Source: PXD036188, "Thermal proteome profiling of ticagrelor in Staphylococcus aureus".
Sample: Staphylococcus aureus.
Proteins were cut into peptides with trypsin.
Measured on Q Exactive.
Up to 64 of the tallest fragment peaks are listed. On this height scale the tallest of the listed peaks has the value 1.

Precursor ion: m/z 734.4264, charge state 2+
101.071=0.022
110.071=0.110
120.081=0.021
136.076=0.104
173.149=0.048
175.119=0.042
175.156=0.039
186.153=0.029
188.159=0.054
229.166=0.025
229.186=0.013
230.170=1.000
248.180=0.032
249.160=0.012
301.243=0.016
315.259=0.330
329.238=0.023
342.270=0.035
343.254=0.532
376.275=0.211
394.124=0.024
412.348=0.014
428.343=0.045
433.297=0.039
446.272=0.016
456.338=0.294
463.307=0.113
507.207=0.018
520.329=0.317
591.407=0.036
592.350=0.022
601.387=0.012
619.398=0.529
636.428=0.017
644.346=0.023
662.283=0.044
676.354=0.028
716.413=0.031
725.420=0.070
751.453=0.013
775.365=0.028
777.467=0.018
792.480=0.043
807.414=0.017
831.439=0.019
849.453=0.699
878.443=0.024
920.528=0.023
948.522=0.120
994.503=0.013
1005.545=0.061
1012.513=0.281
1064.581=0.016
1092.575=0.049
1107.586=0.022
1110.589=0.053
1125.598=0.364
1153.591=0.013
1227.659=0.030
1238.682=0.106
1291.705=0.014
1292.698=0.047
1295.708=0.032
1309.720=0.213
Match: (tmt)-ILYDDVGSK(tmt)
Probability correct: 0.99
Monoisotopic mass: 1466.8386 Da
Explained intensity: 79%
Residues the ladder does not order: none
Peaks accounted for:
immonium Y	136.076
intact tag	230.170
a1	315.259
b1	343.254
y1	376.275
internal YDD	394.124
a2	428.343
b2	456.338
y2	463.307
internal LYDD	507.207
y3	520.329
a3	591.407
b3-H2O	601.387
b3	619.398
b4-H2O	716.413
precursor-H2O^2	725.420
b5-H2O	831.439
b5	849.453
a6	920.528
b6	948.522
y7-H2O	994.503
b7	1005.545
y7	1012.513
a8	1064.581
b8	1092.575
y8-H2O	1107.586
y8	1125.598